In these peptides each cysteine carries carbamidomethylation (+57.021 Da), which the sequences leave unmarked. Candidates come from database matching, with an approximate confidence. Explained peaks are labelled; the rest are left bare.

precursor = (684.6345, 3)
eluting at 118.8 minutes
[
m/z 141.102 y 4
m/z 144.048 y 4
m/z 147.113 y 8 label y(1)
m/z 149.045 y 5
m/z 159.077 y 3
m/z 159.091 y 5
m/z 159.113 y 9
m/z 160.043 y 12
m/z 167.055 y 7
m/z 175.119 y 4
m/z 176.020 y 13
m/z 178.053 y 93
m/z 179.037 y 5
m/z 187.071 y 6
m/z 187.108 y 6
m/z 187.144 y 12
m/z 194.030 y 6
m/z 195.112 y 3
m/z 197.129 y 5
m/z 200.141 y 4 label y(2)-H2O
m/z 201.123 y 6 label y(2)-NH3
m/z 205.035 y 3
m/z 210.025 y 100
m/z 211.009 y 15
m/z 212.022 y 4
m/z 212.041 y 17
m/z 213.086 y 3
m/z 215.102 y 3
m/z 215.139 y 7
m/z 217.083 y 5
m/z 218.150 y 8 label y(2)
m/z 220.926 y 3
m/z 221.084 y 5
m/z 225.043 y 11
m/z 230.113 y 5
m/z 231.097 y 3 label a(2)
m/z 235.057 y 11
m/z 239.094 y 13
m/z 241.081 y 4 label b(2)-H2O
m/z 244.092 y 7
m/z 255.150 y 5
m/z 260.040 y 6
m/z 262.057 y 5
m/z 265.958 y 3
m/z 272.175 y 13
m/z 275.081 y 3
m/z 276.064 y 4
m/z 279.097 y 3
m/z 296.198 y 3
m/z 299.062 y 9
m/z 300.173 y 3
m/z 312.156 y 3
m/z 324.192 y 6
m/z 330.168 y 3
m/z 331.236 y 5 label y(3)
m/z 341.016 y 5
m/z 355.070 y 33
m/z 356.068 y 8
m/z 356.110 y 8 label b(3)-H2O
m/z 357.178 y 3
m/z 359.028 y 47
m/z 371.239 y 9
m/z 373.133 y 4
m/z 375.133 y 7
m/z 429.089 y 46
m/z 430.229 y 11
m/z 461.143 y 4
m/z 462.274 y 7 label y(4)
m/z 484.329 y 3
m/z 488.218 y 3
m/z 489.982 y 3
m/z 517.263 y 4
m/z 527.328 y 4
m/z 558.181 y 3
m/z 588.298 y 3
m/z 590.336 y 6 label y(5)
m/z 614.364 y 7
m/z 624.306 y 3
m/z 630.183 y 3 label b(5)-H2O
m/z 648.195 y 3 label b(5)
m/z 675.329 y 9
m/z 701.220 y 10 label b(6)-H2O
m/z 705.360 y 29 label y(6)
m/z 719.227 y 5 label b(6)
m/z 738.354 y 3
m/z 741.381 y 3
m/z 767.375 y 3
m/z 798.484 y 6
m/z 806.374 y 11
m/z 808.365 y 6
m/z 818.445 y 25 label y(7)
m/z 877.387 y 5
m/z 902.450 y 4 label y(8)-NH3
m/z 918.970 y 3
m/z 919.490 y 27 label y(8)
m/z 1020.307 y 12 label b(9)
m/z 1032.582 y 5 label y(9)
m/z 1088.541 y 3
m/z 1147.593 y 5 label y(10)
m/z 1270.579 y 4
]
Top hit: EEDCNADADLTIDQMLAK, firm, 99%
Theoretical neutral mass: 2050.8823 Da
Intensity explained: 20%
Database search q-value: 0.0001
Observed mass: 2050.882 Da
Residues whose order the peaks leave open: E1-N5, D7-A8

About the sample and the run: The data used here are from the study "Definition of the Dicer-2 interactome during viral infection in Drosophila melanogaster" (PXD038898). The sample derives from Drosophila melanogaster. Sample details: material: whole adult flies; extract: anti-GFP immunoprecipitate. Peptides were produced with trypsin as the protease. Tandem mass spectra were obtained on Q Exactive.